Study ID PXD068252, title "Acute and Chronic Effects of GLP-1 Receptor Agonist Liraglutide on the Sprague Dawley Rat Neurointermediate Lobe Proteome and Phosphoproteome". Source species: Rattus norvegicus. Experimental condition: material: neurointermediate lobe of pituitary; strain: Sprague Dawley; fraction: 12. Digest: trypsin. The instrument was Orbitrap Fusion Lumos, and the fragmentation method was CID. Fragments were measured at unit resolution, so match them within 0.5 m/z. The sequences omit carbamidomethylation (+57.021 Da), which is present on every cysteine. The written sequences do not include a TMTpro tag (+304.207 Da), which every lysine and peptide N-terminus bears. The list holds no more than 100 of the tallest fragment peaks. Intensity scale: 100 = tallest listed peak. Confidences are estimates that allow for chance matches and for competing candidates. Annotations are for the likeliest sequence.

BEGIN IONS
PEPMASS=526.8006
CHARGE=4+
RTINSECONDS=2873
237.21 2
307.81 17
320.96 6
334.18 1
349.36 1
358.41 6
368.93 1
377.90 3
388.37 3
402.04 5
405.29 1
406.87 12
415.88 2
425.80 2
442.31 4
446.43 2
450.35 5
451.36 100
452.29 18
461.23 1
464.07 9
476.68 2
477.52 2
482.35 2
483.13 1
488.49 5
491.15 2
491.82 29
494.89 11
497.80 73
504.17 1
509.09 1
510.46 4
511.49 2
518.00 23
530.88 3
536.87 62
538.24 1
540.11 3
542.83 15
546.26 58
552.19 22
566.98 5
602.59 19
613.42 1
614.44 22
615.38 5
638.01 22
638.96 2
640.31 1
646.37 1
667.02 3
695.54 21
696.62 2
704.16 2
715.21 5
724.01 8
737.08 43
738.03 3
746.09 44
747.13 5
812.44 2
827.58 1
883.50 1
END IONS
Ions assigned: 451.36 is y1; 497.80 is b11+++; 746.09 is b11++; 737.08 is b11-H2O++; 552.19 is b12+++; 614.44 is y2; 638.01 is b9++; 695.54 is b10++; 602.59 is b8++; 452.29 is y1 isotope; 307.81 is y2++; 464.07 is b10+++; 358.41 is y3++; 615.38 is y2 isotope; 566.98 is b7++; 510.46 is b6++; 377.90 is b4++; 446.43 is b5++; 812.44 is y4-H2O
First choice: AQHLHQLAADTYK - 99%
Calculated monoisotopic mass: 2103.1722 Da | Bond coverage: 9 of 12